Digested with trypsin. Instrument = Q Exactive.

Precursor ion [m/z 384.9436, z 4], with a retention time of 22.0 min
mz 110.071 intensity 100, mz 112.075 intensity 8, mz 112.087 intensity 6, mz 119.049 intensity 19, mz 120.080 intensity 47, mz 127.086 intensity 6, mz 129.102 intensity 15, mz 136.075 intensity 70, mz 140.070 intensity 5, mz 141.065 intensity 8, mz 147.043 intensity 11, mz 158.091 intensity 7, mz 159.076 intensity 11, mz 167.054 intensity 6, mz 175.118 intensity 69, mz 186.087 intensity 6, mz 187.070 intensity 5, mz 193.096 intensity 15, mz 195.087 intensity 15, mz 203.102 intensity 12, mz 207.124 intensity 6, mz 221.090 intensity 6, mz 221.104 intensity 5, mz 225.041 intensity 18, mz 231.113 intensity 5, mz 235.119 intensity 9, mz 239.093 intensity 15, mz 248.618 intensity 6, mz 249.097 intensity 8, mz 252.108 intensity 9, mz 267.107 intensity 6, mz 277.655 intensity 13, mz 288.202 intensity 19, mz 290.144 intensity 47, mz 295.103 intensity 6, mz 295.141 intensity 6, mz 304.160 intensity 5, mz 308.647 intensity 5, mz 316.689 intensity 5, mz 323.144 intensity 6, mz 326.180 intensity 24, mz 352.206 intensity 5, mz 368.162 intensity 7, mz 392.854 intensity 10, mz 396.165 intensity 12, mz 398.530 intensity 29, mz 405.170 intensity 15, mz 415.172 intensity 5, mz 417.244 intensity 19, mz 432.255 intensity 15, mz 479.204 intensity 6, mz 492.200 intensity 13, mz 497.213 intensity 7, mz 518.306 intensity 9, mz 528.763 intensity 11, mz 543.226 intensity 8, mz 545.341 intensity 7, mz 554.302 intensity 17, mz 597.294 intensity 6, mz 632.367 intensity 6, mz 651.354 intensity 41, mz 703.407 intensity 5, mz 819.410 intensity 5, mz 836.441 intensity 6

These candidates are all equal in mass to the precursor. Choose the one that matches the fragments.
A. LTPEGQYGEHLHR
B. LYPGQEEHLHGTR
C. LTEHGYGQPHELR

The answer is C. Matched b and y ions: 1 for A, 1 for B and 11 for C.

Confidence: firm, 99%
Peak annotations: y1 +R (175.118) | y2 +L (288.202) | y3 +E (417.244) | y4 +H (554.302) | y4^2+ (277.655) | y5 +P (651.354) | y5^2+ (326.180) | y7 +GQ (836.441) | y9^2+ +GY (528.763) | y10^2+ +H (597.294) | y10^3+ (398.530) | y1-NH3 (158.091) | y7-NH3 (819.410) | internal-GQ (186.087) | internal-GY-CO (193.096) | internal-HG (195.087) | internal-PH-CO (207.124) | internal-GY (221.090) | internal-PH (235.119) | internal-EH-H2O (249.097) | internal-EH (267.107) | internal-HGYG (415.172) | H immonium (110.071) | R-NH3 immonium (112.087) | Y immonium (136.075)